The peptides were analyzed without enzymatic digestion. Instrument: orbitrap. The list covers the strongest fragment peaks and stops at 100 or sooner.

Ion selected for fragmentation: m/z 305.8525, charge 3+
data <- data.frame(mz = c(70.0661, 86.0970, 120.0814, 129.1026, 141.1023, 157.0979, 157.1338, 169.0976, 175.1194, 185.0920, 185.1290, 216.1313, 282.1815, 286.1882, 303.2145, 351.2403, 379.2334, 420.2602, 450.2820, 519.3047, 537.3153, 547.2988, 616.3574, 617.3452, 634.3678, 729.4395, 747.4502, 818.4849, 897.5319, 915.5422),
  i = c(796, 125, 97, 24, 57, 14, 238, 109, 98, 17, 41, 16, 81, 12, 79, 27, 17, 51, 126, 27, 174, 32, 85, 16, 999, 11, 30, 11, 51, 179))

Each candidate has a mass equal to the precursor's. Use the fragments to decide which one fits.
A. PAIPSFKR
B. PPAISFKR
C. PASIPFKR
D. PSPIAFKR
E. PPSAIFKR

It's A: PAIPSFKR. b and y ion matches: 10 for A, 6 for B, 6 for C, 5 for D and 5 for E.

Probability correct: 99%
Annotation:
y1: 175.12
y2: 303.21
y3: 450.28
y4: 537.32
y5: 634.37
y6: 747.45
y7: 818.48
b2: 169.10
b3: 282.18
b4: 379.23
y2-NH3: 286.19
y4-H2O: 519.30
y5-H2O: 616.36
y5-NH3: 617.35
y6-H2O: 729.44
a2: 141.10
a4: 351.24
p: 915.54
int PS-CO: 157.10
int AI-CO: 157.13
int PS: 185.09
int AI: 185.13
Imm-P: 70.07
Imm-L/I: 86.10
Imm-F: 120.08